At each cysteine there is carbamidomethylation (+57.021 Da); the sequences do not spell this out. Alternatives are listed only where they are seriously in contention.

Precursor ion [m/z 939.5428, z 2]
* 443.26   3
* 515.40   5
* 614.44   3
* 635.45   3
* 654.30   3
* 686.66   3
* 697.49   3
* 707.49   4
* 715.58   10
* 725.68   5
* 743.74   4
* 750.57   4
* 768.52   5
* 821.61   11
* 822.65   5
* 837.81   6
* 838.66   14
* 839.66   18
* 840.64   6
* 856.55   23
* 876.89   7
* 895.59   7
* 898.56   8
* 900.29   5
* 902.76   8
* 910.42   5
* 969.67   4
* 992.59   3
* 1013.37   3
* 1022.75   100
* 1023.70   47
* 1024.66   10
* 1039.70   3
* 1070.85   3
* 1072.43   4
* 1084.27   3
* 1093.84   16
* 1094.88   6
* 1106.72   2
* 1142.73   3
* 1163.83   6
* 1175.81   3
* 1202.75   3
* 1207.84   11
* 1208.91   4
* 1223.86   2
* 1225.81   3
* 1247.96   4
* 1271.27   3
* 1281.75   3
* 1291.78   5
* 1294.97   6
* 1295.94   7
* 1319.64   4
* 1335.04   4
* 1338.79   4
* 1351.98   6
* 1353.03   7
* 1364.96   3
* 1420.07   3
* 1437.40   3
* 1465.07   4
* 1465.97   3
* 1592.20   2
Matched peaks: 515.40 [y4]; 614.44 [y5]; 715.58 [y6]; 1022.75 [y9]; 1093.84 [y10]; 1207.84 [y11]; 1294.97 [y12]; 1351.98 [y13]; 1465.07 [y14]; 856.55 [b9]; 1163.83 [b12]; 697.49 [y6-18]; 768.52 [b8-17]; 838.66 [b9-18]; 839.66 [b9-17]; 840.64 [b9-17 isotope]; 1023.70 [y9 isotope]; 1094.88 [y10 isotope]; 1208.91 [y11 isotope]; 1353.03 [y13 isotope]; 1465.97 [y14 isotope]
Possible peptides:
- VNTVLGSNAPPLTVNLLR (confidence 99%)
Calculated monoisotopic mass: 1877.0734 Da | Precursor error: -1.3 ppm | Intensity explained: 62% | Bond coverage: 9 of 17 | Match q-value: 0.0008 | Neutral mass: 1877.071 Da

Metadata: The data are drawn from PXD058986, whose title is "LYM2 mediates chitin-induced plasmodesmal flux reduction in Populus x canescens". The biological material was derived from Populus tremula x Populus alba. Sample conditions: strain: INRA 717-1B4; material: leaf; extract: chitin bead affinity pull-down, SDS-PAGE gel slice in-gel tryptic digest. The protease here was trypsin. What were the spectra measured on? LTQ Orbitrap Velos. MS2 resolution: low (0.5 m/z tolerance).